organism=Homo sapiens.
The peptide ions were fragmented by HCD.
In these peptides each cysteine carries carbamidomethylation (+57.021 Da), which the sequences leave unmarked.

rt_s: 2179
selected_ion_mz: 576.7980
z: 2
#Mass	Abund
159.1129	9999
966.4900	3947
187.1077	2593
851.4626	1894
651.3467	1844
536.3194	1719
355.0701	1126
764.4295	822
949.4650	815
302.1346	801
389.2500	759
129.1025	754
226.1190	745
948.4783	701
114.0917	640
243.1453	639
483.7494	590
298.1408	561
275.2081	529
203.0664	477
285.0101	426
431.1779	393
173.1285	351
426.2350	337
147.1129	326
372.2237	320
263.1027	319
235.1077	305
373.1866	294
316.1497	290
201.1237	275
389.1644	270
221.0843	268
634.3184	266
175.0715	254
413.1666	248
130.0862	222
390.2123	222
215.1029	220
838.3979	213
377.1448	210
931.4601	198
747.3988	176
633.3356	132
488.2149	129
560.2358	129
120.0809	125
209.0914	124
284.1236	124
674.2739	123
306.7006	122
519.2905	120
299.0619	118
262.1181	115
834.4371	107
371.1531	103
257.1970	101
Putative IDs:
- SVDSLDFNKK - 0.99
Mods: none; Elemental formula: C50H81N13O18; Error: -0.7 ppm; Cleavages seen: 8 of 9; Neutral mass: 1151.581 Da; Stretches of unproven order: S1-V2
Ions assigned: 159.1129 -> a2; 966.4900 -> y8; 187.1077 -> b2; 851.4626 -> y7; 651.3467 -> y5; 536.3194 -> y4; 764.4295 -> y6; 949.4650 -> y8-NH3; 302.1346 -> b3; 389.2500 -> y3; 129.1025 -> y1-H2O; 948.4783 -> y8-H2O; 243.1453 -> int NK; 483.7494 -> y8^2; 298.1408 -> int DSL-H2O; 275.2081 -> y2; 203.0664 -> int DS; 431.1779 -> int DSLD; 173.1285 -> int SL-CO; 426.2350 -> y7^2; 147.1129 -> y1; 372.2237 -> y3-NH3; 263.1027 -> int DF; 235.1077 -> int DF-CO; 316.1497 -> int DSL; 201.1237 -> int SL; 389.1644 -> b4; 634.3184 -> y5-NH3; 175.0715 -> int DS-CO; 130.0862 -> y1-NH3; 390.2123 -> int FNK; 215.1029 -> int VD; 377.1448 -> int DFN; 747.3988 -> y6-NH3; 633.3356 -> y5-H2O; 120.0809 -> imm. F; 284.1236 -> b3-H2O; 519.2905 -> y4-NH3; 262.1181 -> int FN; 834.4371 -> y7-NH3; 371.1531 -> b4-H2O; 257.1970 -> y2-H2O